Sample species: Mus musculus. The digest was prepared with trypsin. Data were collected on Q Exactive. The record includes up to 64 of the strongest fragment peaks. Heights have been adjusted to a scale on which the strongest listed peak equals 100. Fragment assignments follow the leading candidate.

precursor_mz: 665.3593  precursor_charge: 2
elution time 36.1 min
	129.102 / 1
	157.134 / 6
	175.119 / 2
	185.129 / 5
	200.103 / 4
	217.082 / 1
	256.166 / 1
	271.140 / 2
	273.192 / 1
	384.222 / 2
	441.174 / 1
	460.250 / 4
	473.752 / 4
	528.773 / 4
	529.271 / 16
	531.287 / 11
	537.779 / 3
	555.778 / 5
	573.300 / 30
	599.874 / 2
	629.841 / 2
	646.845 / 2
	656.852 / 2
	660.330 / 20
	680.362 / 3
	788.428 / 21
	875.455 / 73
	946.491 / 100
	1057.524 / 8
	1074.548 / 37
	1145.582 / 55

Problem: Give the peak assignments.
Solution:
175.119: y1 +R
460.250: y4 +GVE
531.287: y5 +A
660.330: y6 +E
788.428: y7 +K
875.455: y8 +S
946.491: y9 +A
473.752: y9++
1074.548: y10 +Q
537.779: y10++
1145.582: y11 +A
573.300: y11++
629.841: y12++ +I
185.129: b2 +AI
256.166: b3 +A
384.222: b4 +Q
1057.524: y10-NH3
528.773: y10-H2O++
529.271: y10-NH3++
157.134: a2
656.852: precursor-NH3++
200.103: int. AQ
271.140: int. AQA

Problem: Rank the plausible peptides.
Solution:
- AIAQASKEAGVER [very high]

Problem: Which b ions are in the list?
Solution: b2, b3 and b4.

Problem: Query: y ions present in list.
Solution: y1, y4, y5, y6, y7, y8, y9, y10, y11 and y12.

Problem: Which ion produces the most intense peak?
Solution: You are looking at y9 at m/z 946.491, which corresponds to the last 9 residues (ASKEAGVER), charge 1+.